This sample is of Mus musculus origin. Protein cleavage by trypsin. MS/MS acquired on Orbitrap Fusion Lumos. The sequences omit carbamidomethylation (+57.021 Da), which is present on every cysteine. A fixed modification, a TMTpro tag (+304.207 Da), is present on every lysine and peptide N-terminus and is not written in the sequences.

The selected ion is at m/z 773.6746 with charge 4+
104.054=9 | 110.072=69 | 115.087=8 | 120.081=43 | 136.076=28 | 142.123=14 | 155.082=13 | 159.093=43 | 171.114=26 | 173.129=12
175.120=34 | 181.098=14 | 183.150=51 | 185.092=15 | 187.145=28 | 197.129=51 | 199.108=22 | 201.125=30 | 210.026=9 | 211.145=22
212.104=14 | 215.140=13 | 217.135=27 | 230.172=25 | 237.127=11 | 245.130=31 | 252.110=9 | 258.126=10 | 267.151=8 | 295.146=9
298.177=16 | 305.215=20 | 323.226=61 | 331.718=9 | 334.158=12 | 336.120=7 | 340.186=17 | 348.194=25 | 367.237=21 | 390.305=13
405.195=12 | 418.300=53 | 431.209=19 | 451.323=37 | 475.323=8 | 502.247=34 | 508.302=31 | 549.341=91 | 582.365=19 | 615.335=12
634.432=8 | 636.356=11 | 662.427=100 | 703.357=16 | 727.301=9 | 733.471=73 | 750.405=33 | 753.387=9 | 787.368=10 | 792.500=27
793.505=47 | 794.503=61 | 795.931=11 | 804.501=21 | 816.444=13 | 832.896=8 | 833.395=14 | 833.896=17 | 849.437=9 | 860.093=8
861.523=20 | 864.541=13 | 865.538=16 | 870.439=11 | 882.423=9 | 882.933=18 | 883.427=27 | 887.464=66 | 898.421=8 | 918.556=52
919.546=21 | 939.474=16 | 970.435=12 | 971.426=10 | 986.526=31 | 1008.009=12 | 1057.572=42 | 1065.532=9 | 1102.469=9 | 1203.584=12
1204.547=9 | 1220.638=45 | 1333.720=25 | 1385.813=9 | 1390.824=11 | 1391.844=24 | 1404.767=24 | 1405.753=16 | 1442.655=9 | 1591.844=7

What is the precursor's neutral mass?
A neutral mass of 3090.669 Da follows from (m/z − 1.00728) × 4.

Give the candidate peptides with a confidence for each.
LMLAAGGPLEPFWALYAVHNQPHVR
Certainty: 0.99

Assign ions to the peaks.
- 175.120: y1
- 508.302: y4
- 636.356: y5
- 750.405: y6
- 887.464: y7
- 986.526: y8
- 1057.572: y9
- 1220.638: y10
- 1333.720: y11
- 1404.767: y12
- 795.931: y13++
- 418.300: b1
- 549.341: b2
- 662.427: b3
- 733.471: b4
- 804.501: b5
- 861.523: b6
- 870.439: y7-NH3
- 390.305: a1
- 634.432: a3
- 155.082: internal GP
- 171.114: internal AV
- 183.150: internal PL-CO
- 211.145: internal PL
- 212.104: internal GGP
- 217.135: internal PF-CO
- 245.130: internal PF
- 252.110: internal HN
- 258.126: internal WA
- 334.158: internal FW
- 340.186: internal PLE
- 348.194: internal ALY
- 405.195: internal FWA
- 431.209: internal PFW
- 502.247: internal PFWA
- 615.335: internal PFWAL
- 104.054: imm(M)
- 110.072: imm(H)
- 120.081: imm(F)
- 136.076: imm(Y)
- 159.093: imm(W)
- 305.215: cleaved tag

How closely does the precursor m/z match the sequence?
Taking 773.6710 as the calculated m/z, the error equals +4.6 ppm.

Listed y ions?
y1, y4, y5, y6, y7, y8, y9, y10, y11, y12 and y13.

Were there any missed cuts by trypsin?
No missed cleavages.

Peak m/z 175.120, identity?
The ion observed at m/z 175.120 is y1. It represents the last residue (R), charge 1+.